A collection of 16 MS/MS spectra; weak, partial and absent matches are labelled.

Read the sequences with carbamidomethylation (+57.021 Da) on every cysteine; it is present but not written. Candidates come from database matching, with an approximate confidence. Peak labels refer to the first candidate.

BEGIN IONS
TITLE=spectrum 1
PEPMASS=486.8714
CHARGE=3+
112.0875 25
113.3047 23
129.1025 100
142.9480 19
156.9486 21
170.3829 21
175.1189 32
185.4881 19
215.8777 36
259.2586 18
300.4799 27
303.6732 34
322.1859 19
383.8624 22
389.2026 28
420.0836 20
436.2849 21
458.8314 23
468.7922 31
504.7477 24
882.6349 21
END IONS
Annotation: no assignments
Peptide call: unassigned

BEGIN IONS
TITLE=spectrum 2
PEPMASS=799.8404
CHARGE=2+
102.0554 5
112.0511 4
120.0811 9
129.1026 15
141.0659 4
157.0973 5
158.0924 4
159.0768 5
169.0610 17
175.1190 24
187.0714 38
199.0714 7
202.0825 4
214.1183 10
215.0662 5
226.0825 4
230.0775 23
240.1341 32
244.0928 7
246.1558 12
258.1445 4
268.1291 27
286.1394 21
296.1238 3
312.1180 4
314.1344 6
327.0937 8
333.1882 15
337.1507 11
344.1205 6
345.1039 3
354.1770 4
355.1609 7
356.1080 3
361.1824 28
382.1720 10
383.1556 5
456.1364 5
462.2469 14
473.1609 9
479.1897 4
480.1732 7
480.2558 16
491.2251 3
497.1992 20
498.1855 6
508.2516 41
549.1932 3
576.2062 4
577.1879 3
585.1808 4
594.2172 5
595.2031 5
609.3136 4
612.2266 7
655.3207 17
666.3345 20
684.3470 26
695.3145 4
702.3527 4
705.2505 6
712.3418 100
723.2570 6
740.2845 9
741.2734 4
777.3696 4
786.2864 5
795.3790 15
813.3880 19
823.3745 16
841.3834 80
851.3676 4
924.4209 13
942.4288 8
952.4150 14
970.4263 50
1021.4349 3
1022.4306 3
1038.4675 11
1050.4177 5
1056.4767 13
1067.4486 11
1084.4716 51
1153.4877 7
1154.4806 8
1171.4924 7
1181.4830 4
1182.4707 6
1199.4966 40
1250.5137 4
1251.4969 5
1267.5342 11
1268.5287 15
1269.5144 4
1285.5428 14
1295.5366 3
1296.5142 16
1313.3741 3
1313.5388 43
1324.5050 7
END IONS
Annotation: no assignments
Peptide call: no confident match

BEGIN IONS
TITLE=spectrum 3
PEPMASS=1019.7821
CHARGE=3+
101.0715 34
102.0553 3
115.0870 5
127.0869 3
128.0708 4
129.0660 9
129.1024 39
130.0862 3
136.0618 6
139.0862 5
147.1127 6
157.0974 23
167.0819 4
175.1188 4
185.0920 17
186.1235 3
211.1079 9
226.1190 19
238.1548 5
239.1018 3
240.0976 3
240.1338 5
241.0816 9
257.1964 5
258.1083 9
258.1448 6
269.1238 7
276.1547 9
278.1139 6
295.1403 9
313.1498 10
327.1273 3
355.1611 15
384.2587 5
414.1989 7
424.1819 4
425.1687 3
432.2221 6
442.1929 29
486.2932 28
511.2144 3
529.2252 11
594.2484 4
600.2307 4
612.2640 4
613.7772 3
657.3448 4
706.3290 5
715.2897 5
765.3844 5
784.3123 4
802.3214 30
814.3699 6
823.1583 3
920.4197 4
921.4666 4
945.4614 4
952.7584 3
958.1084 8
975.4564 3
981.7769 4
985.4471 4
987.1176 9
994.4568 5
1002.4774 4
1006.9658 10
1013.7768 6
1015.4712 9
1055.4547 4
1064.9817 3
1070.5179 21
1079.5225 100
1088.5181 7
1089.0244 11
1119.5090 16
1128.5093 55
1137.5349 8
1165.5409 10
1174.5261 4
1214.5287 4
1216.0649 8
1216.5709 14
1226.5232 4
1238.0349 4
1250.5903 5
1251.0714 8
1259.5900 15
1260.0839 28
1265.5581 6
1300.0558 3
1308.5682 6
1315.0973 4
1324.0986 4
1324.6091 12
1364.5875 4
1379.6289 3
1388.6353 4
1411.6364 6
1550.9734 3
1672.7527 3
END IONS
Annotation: no assignments
Peptide call: unassigned

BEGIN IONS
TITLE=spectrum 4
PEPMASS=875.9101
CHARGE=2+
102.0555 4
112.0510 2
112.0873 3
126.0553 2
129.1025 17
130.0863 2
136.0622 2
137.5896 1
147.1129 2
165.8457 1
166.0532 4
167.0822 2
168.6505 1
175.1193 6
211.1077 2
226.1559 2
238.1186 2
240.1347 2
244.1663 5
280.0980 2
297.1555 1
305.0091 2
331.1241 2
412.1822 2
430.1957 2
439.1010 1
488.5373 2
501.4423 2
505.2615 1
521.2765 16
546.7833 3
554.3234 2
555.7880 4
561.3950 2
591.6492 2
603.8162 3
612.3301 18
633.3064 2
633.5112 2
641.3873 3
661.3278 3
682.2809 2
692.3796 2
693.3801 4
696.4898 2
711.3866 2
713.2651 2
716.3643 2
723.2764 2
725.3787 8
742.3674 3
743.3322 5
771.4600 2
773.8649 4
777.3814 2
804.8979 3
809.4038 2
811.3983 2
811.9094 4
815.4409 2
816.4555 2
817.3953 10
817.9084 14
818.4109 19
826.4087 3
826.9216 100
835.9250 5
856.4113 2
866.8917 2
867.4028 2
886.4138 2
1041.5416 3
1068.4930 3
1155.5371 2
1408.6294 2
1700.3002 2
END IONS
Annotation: no assignments
Peptide call: not identified

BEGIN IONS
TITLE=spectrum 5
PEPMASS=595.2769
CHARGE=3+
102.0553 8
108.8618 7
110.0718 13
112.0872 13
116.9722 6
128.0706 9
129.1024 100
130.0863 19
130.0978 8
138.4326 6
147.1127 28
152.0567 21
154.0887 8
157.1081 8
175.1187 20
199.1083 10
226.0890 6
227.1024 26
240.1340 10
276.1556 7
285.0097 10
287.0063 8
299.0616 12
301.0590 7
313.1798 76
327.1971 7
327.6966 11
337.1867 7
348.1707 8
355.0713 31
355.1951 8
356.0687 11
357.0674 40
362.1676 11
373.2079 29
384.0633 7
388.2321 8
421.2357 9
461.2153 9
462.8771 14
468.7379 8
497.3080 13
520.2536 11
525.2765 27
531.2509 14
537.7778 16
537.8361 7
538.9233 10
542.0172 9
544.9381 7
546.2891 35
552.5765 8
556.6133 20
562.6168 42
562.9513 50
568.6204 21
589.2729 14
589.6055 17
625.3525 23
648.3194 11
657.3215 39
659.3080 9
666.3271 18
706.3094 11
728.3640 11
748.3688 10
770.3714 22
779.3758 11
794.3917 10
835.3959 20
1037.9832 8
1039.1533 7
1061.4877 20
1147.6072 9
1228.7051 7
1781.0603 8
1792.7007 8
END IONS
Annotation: no assignments
Peptide call: unassigned

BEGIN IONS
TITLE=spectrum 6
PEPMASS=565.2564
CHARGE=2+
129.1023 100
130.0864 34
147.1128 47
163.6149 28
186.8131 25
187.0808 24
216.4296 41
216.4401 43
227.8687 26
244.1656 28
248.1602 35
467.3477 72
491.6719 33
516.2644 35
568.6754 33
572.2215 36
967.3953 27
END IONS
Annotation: no assignments
Peptide call: none found

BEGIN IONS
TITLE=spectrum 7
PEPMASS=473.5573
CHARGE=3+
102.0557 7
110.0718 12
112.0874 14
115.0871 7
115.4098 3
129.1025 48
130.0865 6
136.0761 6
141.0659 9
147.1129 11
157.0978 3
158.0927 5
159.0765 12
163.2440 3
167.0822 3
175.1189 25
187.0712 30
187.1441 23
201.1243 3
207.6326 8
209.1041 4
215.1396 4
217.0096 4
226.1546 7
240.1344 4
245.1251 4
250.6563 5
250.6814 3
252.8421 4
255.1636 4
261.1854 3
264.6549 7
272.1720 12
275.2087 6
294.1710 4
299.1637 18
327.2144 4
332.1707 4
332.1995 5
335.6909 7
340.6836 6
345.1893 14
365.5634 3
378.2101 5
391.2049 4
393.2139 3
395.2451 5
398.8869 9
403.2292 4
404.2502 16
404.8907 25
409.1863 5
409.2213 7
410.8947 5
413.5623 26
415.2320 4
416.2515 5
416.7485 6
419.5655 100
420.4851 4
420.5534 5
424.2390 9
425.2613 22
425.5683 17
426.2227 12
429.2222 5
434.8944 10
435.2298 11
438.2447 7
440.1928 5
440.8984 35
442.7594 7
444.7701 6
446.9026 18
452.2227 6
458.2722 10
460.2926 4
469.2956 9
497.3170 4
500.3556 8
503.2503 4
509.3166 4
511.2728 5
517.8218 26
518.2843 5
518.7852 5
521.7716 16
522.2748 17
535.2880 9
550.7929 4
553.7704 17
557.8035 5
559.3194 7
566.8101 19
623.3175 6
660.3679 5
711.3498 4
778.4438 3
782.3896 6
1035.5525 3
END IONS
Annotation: no assignments
Peptide call: unknown

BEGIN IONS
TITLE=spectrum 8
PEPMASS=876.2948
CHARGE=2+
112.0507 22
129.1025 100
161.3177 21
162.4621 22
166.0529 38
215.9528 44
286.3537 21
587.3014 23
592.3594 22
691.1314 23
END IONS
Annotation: no assignments
Peptide call: unidentified

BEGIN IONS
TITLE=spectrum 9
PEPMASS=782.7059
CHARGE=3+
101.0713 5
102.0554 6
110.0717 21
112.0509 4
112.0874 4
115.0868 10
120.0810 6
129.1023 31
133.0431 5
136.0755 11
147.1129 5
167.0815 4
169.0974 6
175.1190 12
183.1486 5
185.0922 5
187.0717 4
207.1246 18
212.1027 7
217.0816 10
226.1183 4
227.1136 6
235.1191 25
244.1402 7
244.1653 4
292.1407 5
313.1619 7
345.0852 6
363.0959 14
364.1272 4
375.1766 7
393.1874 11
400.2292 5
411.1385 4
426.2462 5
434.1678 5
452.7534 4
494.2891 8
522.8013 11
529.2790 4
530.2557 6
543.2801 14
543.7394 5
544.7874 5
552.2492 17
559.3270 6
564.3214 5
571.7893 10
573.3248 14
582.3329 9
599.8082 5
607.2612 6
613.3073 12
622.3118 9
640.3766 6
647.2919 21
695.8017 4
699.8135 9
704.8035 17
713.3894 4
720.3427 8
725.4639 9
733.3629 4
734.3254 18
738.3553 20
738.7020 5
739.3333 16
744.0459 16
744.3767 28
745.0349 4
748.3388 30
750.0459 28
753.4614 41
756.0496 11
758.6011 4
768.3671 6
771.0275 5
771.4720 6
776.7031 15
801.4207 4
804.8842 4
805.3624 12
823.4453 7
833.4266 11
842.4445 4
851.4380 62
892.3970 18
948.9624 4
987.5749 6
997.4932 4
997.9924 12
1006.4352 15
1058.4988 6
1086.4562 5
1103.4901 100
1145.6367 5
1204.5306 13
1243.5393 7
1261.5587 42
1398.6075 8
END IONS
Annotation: y10 1103.4901, b7 851.4380, y12 1261.5587, b7-H3PO4 753.4614, y14^2 748.3388, prec-H3PO4^3 750.0459, PH internal 235.1191, y5 647.2919, H immonium 110.0717, b6 738.3553, PH-CO internal 207.1246, y6 734.3254, y8 892.3970, y10^2 552.2492, y14-H2O^2 739.3333, prec-H2O^3 776.7031, y9 1006.4352, b9^2 543.2801, b11-H3PO4^2 573.3248, y11 1204.5306, y1 175.1190, b11-H2O^2 613.3073, y7 805.3624, b10-H3PO4^2 522.8013, PHGT internal 393.1874, b7-H2O 833.4266, b10^2 571.7893, y13^2 699.8135, b11^2 622.3118, b9-H3PO4^2 494.2891, y13 1398.6075, b6-H2O 720.3427, a7 823.4453, y12-H2O 1243.5393, b2 244.1402, PN internal 212.1027, b3-H3PO4 313.1619, b6-H3PO4 640.3766, b9-H3PO4 987.5749, b2-NH3 227.1136, b5-H2O 607.2612, Q immonium 101.0713, PHG internal 292.1407, b11-H3PO4 1145.6367, b4-H3PO4 426.2462, C(cam) immonium 133.0431, y10-NH3^2 543.7394, SP internal 185.0922, b3 411.1385, SP-H2O internal 167.0815, y15^2 804.8842, R-NH3 immonium 112.0874, b16-H3PO4^2 801.4207
Peptide call: SRS(ph)LTLLPHGTPNSASPCSQR
Estimated probability: 95%
Close rivals: none close

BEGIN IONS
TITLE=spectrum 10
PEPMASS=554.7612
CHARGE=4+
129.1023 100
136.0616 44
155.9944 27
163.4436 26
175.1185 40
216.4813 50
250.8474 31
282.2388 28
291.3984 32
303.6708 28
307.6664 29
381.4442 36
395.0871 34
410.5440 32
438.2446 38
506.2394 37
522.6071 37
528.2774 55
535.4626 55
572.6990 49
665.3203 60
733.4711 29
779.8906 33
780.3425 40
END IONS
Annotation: no assignments
Peptide call: none found

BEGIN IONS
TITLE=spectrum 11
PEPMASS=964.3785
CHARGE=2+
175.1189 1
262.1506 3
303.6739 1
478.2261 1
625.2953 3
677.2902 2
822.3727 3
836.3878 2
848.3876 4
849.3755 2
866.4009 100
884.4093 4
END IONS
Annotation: no assignments
Peptide call: no reliable match

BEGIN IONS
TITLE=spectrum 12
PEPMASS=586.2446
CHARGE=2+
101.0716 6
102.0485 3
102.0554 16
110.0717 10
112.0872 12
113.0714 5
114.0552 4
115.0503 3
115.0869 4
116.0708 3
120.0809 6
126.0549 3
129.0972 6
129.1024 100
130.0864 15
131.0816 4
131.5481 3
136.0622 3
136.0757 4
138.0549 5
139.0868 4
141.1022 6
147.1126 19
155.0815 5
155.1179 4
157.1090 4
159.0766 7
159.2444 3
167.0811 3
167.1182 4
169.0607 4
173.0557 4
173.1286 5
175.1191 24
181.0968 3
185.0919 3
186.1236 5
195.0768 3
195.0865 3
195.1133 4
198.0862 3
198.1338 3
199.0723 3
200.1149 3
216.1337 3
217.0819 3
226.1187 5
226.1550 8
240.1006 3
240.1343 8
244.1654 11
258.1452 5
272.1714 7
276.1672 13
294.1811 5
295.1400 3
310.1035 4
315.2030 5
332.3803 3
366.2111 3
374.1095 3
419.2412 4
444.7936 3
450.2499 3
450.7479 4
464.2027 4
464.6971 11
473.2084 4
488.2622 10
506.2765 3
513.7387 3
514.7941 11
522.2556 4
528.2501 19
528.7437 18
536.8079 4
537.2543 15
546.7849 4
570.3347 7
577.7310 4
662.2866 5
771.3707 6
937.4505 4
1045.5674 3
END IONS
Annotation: no assignments
Peptide call: unknown

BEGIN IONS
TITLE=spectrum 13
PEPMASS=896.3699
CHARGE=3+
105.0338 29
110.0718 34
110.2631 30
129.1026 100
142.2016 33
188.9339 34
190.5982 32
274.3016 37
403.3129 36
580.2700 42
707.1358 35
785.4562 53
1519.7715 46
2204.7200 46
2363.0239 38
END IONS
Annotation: no assignments
Peptide call: no confident match

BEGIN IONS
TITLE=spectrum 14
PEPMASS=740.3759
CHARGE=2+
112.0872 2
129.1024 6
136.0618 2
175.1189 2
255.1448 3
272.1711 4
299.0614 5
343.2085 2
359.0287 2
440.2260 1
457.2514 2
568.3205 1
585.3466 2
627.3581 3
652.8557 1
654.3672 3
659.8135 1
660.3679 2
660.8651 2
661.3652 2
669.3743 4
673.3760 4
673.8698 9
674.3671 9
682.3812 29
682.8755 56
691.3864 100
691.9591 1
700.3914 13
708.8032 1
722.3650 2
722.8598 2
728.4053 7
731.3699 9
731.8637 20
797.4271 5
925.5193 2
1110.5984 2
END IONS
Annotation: no assignments
Peptide call: none found

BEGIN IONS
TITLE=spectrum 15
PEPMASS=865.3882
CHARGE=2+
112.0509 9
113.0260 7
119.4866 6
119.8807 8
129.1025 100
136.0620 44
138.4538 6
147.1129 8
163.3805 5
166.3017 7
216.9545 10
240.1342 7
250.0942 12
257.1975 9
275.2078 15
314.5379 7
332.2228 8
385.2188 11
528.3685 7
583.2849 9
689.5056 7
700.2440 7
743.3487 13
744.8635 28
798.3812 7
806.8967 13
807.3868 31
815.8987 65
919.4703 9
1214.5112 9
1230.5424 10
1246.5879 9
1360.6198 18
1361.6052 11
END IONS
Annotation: no assignments
Peptide call: no peptide assigned

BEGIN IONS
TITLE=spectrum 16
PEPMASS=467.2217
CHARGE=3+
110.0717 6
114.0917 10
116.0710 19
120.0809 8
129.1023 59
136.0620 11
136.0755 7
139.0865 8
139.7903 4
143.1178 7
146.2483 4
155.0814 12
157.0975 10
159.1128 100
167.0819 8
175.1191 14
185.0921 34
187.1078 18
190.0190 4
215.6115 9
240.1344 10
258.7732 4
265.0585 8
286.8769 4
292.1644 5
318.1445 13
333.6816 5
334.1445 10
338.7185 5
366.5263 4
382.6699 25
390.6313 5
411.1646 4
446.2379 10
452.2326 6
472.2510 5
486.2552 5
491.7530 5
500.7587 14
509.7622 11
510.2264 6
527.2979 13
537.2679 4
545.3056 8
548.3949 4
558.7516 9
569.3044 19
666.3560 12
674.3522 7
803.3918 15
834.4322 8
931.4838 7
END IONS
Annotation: no assignments
Peptide call: none found

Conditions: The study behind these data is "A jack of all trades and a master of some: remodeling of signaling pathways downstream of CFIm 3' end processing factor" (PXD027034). The sample analysed here came from Homo sapiens. Tandem mass spectra were obtained on Q Exactive HF.